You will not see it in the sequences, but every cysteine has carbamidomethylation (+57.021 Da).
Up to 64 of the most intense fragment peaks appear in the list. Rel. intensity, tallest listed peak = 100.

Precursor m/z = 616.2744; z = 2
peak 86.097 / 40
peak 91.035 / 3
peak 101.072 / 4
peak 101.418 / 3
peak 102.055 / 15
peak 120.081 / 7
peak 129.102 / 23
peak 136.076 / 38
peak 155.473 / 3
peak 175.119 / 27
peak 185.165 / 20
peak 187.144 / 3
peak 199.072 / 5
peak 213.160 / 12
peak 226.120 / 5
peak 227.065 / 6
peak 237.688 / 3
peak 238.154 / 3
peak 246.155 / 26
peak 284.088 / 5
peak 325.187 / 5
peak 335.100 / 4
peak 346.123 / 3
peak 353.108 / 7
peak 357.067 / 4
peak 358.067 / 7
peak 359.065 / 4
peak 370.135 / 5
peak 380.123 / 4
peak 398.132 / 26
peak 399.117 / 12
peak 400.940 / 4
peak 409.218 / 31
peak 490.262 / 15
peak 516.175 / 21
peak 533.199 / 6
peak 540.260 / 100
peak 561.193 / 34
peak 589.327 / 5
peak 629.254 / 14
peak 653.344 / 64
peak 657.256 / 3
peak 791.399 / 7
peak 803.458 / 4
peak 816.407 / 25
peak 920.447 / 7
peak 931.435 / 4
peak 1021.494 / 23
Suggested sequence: EN(deam)GNYIMYAR (prob. 0.95)
Modifications: deamidation on N2
Calculated mass: 1230.5339 Da
Matched intensity: 64%
From protein: Disintegrin and metalloproteinase domain-containing protein 10 (ADAM10, O14672)
Position in protein: 411-420
Organism: Homo sapiens
Order not shown by the fragments: E1-N4
Ions assigned: L/I immonium at 86.097, a1 at 102.055, Y immonium at 136.076, y1 at 175.119, b2-H2O at 227.065, y2 at 246.155, b3-H2O at 284.088, b4-H2O at 398.132, b4-NH3 at 399.117, y3 at 409.218, y4 at 540.260, b5-H2O at 561.193, y5 at 653.344, y6 at 816.407

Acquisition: Sample from Homo sapiens. Sample details: strain: OVCAR433; material: exosomes from cell culture; health: epithelial ovarian cancer; method: Q Exactive LC-MS/MS. The peptides come from proteins digested with trypsin. Fragment ions were generated by HCD.